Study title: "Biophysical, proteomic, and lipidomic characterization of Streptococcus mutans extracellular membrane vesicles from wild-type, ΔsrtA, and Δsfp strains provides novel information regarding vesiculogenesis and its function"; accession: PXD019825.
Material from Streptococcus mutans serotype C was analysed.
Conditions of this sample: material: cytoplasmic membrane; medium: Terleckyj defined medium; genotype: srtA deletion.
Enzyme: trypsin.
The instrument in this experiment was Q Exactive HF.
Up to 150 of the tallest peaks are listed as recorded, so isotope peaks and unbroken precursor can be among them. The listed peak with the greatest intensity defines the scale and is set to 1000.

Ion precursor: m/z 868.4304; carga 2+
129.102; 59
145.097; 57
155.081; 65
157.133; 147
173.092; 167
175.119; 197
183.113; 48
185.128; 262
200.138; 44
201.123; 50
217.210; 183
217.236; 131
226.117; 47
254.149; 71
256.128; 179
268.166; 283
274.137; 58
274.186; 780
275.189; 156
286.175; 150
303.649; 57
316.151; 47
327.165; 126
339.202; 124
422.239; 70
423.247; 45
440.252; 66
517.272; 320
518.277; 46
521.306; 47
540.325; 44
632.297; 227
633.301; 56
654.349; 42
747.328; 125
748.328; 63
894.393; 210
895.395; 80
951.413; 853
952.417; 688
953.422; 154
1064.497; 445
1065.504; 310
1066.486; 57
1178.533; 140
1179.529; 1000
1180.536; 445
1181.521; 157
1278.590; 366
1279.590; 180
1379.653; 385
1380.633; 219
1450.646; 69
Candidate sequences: {"LATATVN(+0.98)LGFDDQDVR": "very high, 99%"}
Mass error: +2.2 ppm | Source protein: Levansucrase (ftf, P11701) | Organism: Streptococcus mutans | Order taken from the database: L1-A2, Q13-D14
Fragment annotation: 145.097 -> internal AT-CO; 155.081 -> internal AT-H2O; 157.133 -> a2+; 173.092 -> internal AT; 175.119 -> y1+; 183.113 -> internal TV-H2O; 185.128 -> b2+; 201.123 -> internal TV; 256.128 -> internal TAT-H2O; 268.166 -> b3-H2O+; 274.137 -> internal TAT; 274.186 -> y2+; 275.189 -> y2+ isotope; 286.175 -> b3+; 316.151 -> internal TVN(+0.98); 339.202 -> b4-H2O+; 440.252 -> b5-H2O+; 517.272 -> y4+; 518.277 -> y4+ isotope; 632.297 -> y5+; 633.301 -> y5+ isotope; 654.349 -> b7-H2O+; 747.328 -> y6+; 748.328 -> y6+ isotope; 894.393 -> y7+; 895.395 -> y7+ isotope; 951.413 -> y8+; 952.417 -> y8+ isotope; 953.422 -> y8+ 2nd isotope; 1064.497 -> y9+; 1065.504 -> y9+ isotope; 1179.529 -> y10+; 1180.536 -> y10+ isotope; 1278.590 -> y11+; 1279.590 -> y11+ isotope; 1379.653 -> y12+